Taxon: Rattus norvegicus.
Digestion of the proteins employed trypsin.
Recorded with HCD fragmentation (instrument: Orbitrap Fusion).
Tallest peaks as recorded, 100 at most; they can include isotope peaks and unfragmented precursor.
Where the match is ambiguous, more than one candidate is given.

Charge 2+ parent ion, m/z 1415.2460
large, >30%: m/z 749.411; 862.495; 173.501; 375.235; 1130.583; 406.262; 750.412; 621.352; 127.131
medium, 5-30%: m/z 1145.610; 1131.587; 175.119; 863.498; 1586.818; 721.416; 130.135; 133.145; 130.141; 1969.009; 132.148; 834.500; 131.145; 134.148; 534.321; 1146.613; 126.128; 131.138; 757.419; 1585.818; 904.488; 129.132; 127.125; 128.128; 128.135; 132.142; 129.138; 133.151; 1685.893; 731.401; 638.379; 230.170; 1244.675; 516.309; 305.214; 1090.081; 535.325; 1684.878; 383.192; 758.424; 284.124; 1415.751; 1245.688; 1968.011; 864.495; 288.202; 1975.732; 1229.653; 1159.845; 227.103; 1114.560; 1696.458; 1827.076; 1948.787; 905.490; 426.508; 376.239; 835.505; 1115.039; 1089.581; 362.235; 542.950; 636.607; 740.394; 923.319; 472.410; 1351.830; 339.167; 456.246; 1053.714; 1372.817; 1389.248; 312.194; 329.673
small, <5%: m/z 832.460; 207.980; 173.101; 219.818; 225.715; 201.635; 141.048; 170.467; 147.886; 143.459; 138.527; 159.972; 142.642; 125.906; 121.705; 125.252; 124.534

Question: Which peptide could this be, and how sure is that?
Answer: [TMTpro]-TQSQLPADVPGTTVPEFPVADSLR
Probability correct: 99%

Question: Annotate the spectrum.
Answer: [(126.128, "tag reporter"), (127.125, "tag reporter"), (127.131, "tag reporter"), (128.128, "tag reporter"), (128.135, "tag reporter"), (129.132, "tag reporter"), (129.138, "tag reporter"), (130.135, "tag reporter"), (130.141, "tag reporter"), (131.138, "tag reporter"), (131.145, "tag reporter"), (132.142, "tag reporter"), (132.148, "tag reporter"), (133.145, "tag reporter"), (133.151, "tag reporter"), (134.148, "tag reporter"), (175.119, "y1"), (227.103, "int(PE)"), (284.124, "int(PAD)"), (288.202, "y2"), (305.214, "tag ion"), (375.235, "y3"), (376.239, "y3 M+1"), (383.192, "int(PADV)"), (406.262, "b1"), (456.246, "int(PGTTV)"), (516.309, "b2-H2O"), (534.321, "b2"), (535.325, "b2 M+1"), (621.352, "b3"), (721.416, "a4"), (731.401, "b4-H2O"), (740.394, "y7-NH3"), (749.411, "b4"), (750.412, "b4 M+1"), (757.419, "y7"), (758.424, "y7 M+1"), (834.500, "a5"), (835.505, "a5 M+1"), (862.495, "b5"), (863.498, "b5 M+1"), (864.495, "b5 M+2"), (904.488, "y8"), (905.490, "y8 M+1"), (1130.583, "y10"), (1131.587, "y10 M+1"), (1145.610, "b8"), (1146.613, "b8 M+1"), (1229.653, "y11"), (1244.675, "b9"), (1245.688, "b9 M+1"), (1585.818, "y15"), (1586.818, "y15 M+1"), (1684.878, "y16"), (1968.011, "y19")]